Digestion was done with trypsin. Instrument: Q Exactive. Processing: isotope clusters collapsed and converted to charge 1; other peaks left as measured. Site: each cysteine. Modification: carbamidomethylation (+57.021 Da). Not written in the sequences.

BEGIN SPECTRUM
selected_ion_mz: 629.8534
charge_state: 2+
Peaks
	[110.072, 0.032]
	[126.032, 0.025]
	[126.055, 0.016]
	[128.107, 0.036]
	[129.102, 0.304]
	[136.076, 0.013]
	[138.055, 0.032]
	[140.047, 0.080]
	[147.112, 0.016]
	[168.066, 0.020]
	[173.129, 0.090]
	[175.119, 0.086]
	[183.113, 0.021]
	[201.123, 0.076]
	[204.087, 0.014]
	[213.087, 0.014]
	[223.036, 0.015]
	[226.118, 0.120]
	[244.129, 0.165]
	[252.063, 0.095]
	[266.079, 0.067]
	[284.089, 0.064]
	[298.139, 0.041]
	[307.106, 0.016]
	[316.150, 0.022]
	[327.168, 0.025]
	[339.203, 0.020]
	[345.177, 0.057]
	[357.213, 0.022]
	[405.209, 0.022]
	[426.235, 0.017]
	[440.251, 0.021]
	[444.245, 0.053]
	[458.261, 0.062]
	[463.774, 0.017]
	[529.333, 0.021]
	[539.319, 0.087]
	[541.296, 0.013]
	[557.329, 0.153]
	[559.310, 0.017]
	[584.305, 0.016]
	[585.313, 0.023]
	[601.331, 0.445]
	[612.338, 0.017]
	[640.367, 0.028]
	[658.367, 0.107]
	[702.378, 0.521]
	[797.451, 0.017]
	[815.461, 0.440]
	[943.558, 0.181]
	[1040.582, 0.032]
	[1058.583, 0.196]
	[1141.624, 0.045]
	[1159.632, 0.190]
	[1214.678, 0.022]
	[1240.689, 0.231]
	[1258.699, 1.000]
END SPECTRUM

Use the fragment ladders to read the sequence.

The precursor appears at m/z 629.8534 with charge 2+; its neutral mass is 1257.692 Da.

y-ion ladder, read starting at the C-terminus, from H2O plus a proton (19.018):
y1 175.119: +156.101 = R
y3 405.209: +230.090 = a gap that could be E + T, or M + V
y5 601.331: +196.122 = a gap that could be P + V
y6 702.378: +101.047 = T
y7 815.461: +113.083 = L/I
y8 943.558: +128.097 = K
y9 1058.583: +115.025 = D
y10 1159.632: +101.049 = T
Last y ion to MH+: 99.07 = V

b series from the N-terminal end, starting value H+ (1.007):
b2 201.123: +200.116 = a gap that could be L/I + S, or T + V
b3 316.150: +115.027 = D
b4 444.245: +128.095 = K
b5 557.329: +113.084 = L/I

Together the steps give VTDKLT{196.122}{230.090}R, with each open stretch written as its mass. Mass does not tell L from I, so L stands for either.

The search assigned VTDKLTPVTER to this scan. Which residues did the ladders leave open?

196.122 Da is PV, whose residues add up to 196.121.
230.090 Da is TE, whose residues add up to 230.090.
Calculated mass 1257.693 Da; observed 1257.692 Da.

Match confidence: high, 99%
Ions assigned: 1258.70 is prec; 702.38 is y6; 601.33 is y5; 815.46 is y7; 1058.58 is y9; 1159.63 is y10; 943.56 is y8; 244.13 is internal-DK; 557.33 is b5; 173.13 is a2; 539.32 is b5-18; 175.12 is y1; 201.12 is b2; 458.26 is internal-TDKL; 345.18 is internal-TDK; 444.25 is b4; 1141.62 is y10-18; 298.14 is b3-18; 1040.58 is y9-18; 640.37 is b6-18; 327.17 is internal-TDK-18; 357.21 is internal-DKL; 316.15 is b3; 405.21 is y3; 529.33 is a5; 183.11 is b2-18; 426.24 is b4-18; 463.77 is y8-17^2+; 797.45 is y7-18; 584.31 is y5-17